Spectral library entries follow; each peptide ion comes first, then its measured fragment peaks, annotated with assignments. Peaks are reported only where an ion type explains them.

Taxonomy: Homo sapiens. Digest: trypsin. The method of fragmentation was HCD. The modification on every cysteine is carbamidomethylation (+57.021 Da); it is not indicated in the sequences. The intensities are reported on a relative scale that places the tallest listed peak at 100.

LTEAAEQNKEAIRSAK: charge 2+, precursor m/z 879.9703
BEGIN PEAKS
129.102, 16 <y1-H2O>
147.113, 13 <y1>
197.130, 19 <b2-H2O>
201.087, 9 <internal EA>
215.139, 16 <b2>
302.134, 14 <internal TEA>
305.183, 9 <y3>
326.172, 24 <b3-H2O>
415.221, 18 <b4>
461.286, 32 <y4>
637.350, 10 <y11++>
645.405, 23 <y6>
672.872, 26 <y12++>
708.386, 47 <y13++>
763.899, 21 <y14-H2O++>
772.907, 53 <y14++>
774.451, 30 <y7>
806.909, 30 <b15++>
814.433, 12 <y15-H2O++>
823.430, 41 <y15++>
870.966, 65 <prec-H2O++>
871.459, 100 <prec-NH3++>
902.535, 21 <y8>
1016.581, 28 <y9>
1144.640, 37 <y10>
1273.672, 32 <y11>
1344.710, 24 <y12>
1415.748, 14 <y13>
END PEAKS
Probability correct: 99%

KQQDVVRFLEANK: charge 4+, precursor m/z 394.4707
BEGIN PEAKS
101.071, 8 <imm(Q)>
102.055, 14 <imm(E)>
120.081, 17 <b2-H2O++>
129.102, 100 <y1-H2O>
130.086, 22 <y1-NH3>
147.112, 35 <y1>
186.087, 5 <internal AN>
239.150, 22 <b2-H2O>
240.134, 14 <b2-NH3>
244.129, 7 <y2-NH3>
256.176, 8 <internal VR>
257.160, 15 <b2>
261.156, 24 <y2>
332.192, 28 <y3>
368.192, 7 <b3-NH3>
385.219, 14 <b3>
419.230, 10 <b7-NH3++>
427.748, 12 <b7++>
430.242, 7 <y7-H2O++>
439.246, 14 <y7++>
443.226, 11 <y4-H2O>
461.235, 13 <y4>
479.776, 12 <y8-H2O++>
480.271, 12 <y8-NH3++>
483.219, 20 <b4-NH3>
488.781, 100 <y8++>
492.766, 6 <b8-NH3++>
500.245, 74 <b4>
516.326, 9 <internal VRFL>
538.316, 13 <y9++>
557.821, 7 <b9++>
595.827, 6 <y10++>
END PEAKS
Probability correct: 99%

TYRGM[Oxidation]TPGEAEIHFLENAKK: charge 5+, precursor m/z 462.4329
BEGIN PEAKS
102.055, 18 <imm(E)>
110.071, 55 <imm(H)>
120.081, 74 <imm(F)>
129.102, 100 <y1-H2O>
130.086, 32 <y1-NH3>
136.075, 23 <imm(Y)>
147.113, 59 <y1>
237.122, 20 <a2>
284.124, 11 <internal PGE>
493.774, 21 <y8++>
528.278, 40 <y14+++>
550.310, 12 <y9++>
589.335, 13 <y5>
625.270, 18 <b5>
650.356, 29 <y11++>
702.409, 12 <y6>
726.317, 14 <b6>
743.386, 37 <y13++>
849.477, 18 <y7>
986.530, 10 <y8>
END PEAKS
Probability correct: 99%

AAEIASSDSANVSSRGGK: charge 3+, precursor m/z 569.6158
BEGIN PEAKS
102.055, 20 <imm(E)>
115.087, 40 <a2>
129.102, 31 <y1-H2O>
130.086, 8 <y1-NH3>
131.081, 16 <y3++>
143.081, 69 <b2>
147.113, 12 <y1>
159.077, 16 <internal AS>
173.092, 32 <internal AE-CO>
186.088, 6 <internal AN>
201.087, 8 <internal AE>
215.139, 18 <internal EI-CO>
243.134, 7 <internal EI>
272.124, 48 <b3>
290.097, 6 <internal SSD>
296.162, 6 <y6++>
481.752, 20 <y10++>
539.267, 10 <y11++>
582.781, 26 <y12++>
591.322, 34 <y6>
626.300, 74 <y13++>
652.808, 10 <y14-H2O++>
661.817, 100 <y14++>
690.389, 15 <y7>
718.363, 50 <y15++>
773.866, 7 <y16-H2O++>
782.875, 19 <y16++>
804.426, 19 <y8>
875.465, 10 <y9>
962.493, 9 <y10>
1164.539, 6 <y12>
1251.589, 9 <y13>
END PEAKS
Probability correct: 99%

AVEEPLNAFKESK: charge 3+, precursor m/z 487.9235
BEGIN PEAKS
102.055, 6 <imm(E)>
120.081, 5 <imm(F)>
129.102, 15 <y1-H2O>
130.086, 4 <y1-NH3>
143.118, 100 <a2>
147.113, 8 <y1>
171.112, 32 <b2>
183.149, 21 <internal PL-CO>
186.087, 2 <internal NA>
201.123, 5 <internal VE-CO>
211.144, 10 <internal PL>
216.134, 2 <y2-H2O>
228.134, 4 <internal LN>
229.118, 5 <internal VE>
231.097, 17 <internal EE-CO>
234.144, 14 <y2>
241.081, 10 <internal EE-H2O>
259.092, 10 <internal EE>
300.154, 3 <b3>
325.186, 9 <internal PLN>
333.154, 3 <internal NAF>
363.186, 4 <y3>
396.224, 3 <internal PLNA>
412.217, 3 <y7++>
468.759, 4 <y8++>
473.270, 2 <y4-H2O>
491.282, 6 <y4>
508.282, 4 <y9-H2O++>
508.775, 5 <y9-NH3++>
517.286, 60 <y9++>
572.803, 13 <y10-H2O++>
581.808, 2 <y10++>
637.324, 11 <y11-H2O++>
638.350, 10 <y5>
646.327, 5 <y11++>
671.383, 2 <internal PLNAFK>
709.385, 12 <y6>
805.416, 2 <y7-H2O>
806.400, 4 <b8-H2O>
823.428, 26 <y7>
919.487, 2 <y8-NH3>
936.511, 10 <y8>
1033.566, 19 <y9>
END PEAKS
Probability correct: 99%

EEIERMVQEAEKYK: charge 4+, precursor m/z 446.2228
BEGIN PEAKS
101.071, 37 <imm(Q)>
102.055, 65 <a1>
104.053, 25 <imm(M)>
129.102, 100 <y1-H2O>
130.086, 19 <y1-NH3>
136.076, 13 <imm(Y)>
147.113, 30 <y1>
231.097, 17 <a2>
241.082, 64 <b2-H2O>
286.151, 20 <internal ER>
292.165, 14 <y2-H2O>
310.175, 40 <y2>
319.679, 27 <y5++>
375.195, 20 <y6-H2O++>
399.234, 13 <internal IER>
417.190, 16 <internal ERM>
427.891, 34 <y10+++>
438.270, 36 <y3>
439.223, 34 <y7-H2O++>
439.717, 49 <y7-NH3++>
470.905, 85 <y11+++>
492.248, 13 <internal AEKY>
508.601, 38 <y12+++>
515.274, 15 <internal RMVQ>
516.259, 39 <internal ERMV>
549.302, 16 <y4-H2O>
567.313, 47 <y4>
638.351, 76 <y5>
639.313, 35 <b5-H2O>
697.344, 27 <y11-NH3++>
705.855, 39 <y11++>
749.381, 18 <y6-H2O>
767.391, 71 <y6>
878.426, 22 <y7-NH3>
895.450, 15 <y7>
END PEAKS
Probability correct: 99%